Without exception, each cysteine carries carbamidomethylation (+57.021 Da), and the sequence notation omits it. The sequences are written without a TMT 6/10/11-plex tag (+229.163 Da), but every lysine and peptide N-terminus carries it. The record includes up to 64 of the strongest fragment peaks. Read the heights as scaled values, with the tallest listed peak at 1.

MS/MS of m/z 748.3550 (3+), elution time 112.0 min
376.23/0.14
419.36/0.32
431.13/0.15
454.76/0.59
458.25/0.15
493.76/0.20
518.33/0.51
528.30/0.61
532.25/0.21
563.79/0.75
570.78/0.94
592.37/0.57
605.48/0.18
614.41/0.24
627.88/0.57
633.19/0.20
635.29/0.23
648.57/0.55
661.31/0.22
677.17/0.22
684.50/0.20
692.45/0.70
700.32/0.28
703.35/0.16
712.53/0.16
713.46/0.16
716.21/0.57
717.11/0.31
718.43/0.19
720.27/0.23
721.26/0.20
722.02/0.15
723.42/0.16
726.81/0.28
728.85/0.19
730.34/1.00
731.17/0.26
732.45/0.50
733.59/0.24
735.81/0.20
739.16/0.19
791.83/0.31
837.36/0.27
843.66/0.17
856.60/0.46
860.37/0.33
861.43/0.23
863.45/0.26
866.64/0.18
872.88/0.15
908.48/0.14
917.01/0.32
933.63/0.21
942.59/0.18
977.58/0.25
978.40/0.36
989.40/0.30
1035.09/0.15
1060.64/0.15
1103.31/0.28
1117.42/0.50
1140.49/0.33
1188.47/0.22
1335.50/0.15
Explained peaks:
- 431.13: y4
- 532.25: y5 +T
- 661.31: y6 +E
- 732.45: y7 +A
- 860.37: y8 +Q
- 989.40: y9 +E
- 1117.42: y11 +GA
- 1188.47: y12 +A
- 1335.50: y13 +F
- 700.32: b3 +CFY
- 837.36: b4 +H
- 419.36: b4^2+
- 908.48: b5 +A
- 454.76: b5^2+
- 528.30: b6^2+ +F
- 563.79: b7^2+ +A
- 592.37: b8^2+ +G
- 627.88: b9^2+ +A
- 692.45: b10^2+ +E
- 791.83: b12^2+ +QA
- 856.60: b13^2+ +E
- 942.59: b15^2+ +TA
- 978.40: b16^2+ +A
- 1035.09: b17^2+ +N
- 933.63: b15-H2O^2+
- 733.59: y7 M+1
- 861.43: y8 M+1
Best hit: CFYHAFAGAEQAETAANR
How sure: very high, 99%
Molecular formula: C95[13C]4H144N27[15N]O30S; Theoretical neutral mass: 2242.0428 Da; Precursor error: +0.1 ppm; Matched intensity: 48%; Cleavage: one end was not made by the enzyme

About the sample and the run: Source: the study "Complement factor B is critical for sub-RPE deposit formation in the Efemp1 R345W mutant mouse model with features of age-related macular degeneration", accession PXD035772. Species sampled: Mus musculus. The peptides result from digestion with trypsin. The peptide ions were fragmented by CID; the mass spectrometer was Orbitrap Fusion Lumos. The fragment scans are low resolution (about ±0.5 m/z).